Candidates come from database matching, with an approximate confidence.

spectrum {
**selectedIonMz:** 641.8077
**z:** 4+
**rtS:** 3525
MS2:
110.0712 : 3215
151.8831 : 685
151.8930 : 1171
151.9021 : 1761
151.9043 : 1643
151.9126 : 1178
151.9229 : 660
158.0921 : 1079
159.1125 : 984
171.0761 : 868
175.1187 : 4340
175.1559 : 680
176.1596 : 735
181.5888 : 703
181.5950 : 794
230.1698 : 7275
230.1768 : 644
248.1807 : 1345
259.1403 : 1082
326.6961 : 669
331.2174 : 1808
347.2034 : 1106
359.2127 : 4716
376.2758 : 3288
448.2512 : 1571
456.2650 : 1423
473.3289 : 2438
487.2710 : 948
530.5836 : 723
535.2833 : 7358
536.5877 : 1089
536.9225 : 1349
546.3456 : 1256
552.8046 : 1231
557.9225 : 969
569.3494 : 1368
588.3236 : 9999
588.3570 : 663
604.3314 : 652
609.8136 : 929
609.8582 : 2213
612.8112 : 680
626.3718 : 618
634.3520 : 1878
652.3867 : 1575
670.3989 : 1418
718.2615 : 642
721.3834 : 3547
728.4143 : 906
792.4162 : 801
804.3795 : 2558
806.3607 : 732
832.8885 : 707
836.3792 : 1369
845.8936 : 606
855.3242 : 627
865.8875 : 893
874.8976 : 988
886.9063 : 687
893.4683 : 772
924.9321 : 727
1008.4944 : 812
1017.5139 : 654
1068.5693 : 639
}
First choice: (tmt)-EPLTM(ox)HSDREDDTASVSTATR
Est. probability: 99%
Also possible: none in contention
Chemical formula: C100[13C]4H171N30[15N]O42S | Share of listed intensity explained: 49% | Bond coverage: 13 of 20 | Measured neutral mass: 2563.202 Da | Order taken from the database: M5-D11, A19-T20
Annotation:
110.0712	immonium H
158.0921	y1-NH3
175.1187	y1
230.1698	cleaved tag
259.1403	y2-NH3
331.2174	a1
347.2034	y3
359.2127	b1
448.2512	y4
456.2650	b2
535.2833	y5
557.9225	b12^3
569.3494	b3
634.3520	y6
652.3867	b4-H2O
670.3989	b4
721.3834	y7
792.4162	y8
836.3792	b12^2
865.8875	y16-NH3^2
886.9063	b13^2
893.4683	y9
1008.4944	y10

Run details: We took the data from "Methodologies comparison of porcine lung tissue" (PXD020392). organism=Sus scrofa domesticus. Experimental condition: material: lung tissue; tmt mix: control and hydrogen sulfide inhalation lung samples; fraction: fraction 4. Proteolysis was carried out with trypsin. Which instrument and fragmentation? Orbitrap Fusion Lumos and HCD.